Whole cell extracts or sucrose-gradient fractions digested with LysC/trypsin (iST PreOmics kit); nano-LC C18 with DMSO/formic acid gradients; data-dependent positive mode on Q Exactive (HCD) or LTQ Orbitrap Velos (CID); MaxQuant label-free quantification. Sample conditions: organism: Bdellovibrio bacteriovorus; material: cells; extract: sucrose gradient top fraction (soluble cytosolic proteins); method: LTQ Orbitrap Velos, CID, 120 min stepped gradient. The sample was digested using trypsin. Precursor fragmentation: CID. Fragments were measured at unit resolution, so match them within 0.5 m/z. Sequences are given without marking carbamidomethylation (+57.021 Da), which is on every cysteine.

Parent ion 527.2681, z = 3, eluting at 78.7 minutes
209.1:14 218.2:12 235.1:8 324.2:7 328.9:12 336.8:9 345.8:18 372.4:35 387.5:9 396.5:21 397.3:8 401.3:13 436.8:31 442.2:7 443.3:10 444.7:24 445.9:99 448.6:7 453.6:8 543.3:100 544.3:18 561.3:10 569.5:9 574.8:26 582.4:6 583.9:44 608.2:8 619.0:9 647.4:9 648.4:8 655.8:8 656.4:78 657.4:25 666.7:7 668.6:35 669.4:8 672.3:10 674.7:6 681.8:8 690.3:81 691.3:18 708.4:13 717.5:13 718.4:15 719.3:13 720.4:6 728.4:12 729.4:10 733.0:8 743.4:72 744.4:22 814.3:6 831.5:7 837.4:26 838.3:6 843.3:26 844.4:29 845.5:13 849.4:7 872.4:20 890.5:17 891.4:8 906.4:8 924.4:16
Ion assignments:
218.2,y2
543.3,y5
656.4,y6
328.9,y6++
743.4,y7
372.4,y7++
890.5,y8
445.9,y8++
561.3,b5
690.3,b6
345.8,b6++
837.4,b7
924.4,b8
583.9,b10++
681.8,b12++
717.5,b13++
872.4,y8-H2O
436.8,y8-H2O++
442.2,b4-H2O
906.4,b8-H2O
574.8,b10-H2O++
708.4,b13-H2O++
544.3,y5 isotope
657.4,y6 isotope
691.3,b6 isotope
744.4,y7 isotope
838.3,b7 isotope
891.4,y8 isotope
Proposed peptide: TKDDTEFSLEPVAK
Match probability: 0.99
Modifications: none | Elemental formula: C69H110N16O26 | Monoisotopic mass: 1578.7777 Da | Error: +3.0 ppm | Source protein: Phosphoglycerate kinase (pgk, P62410) | Location: 70-83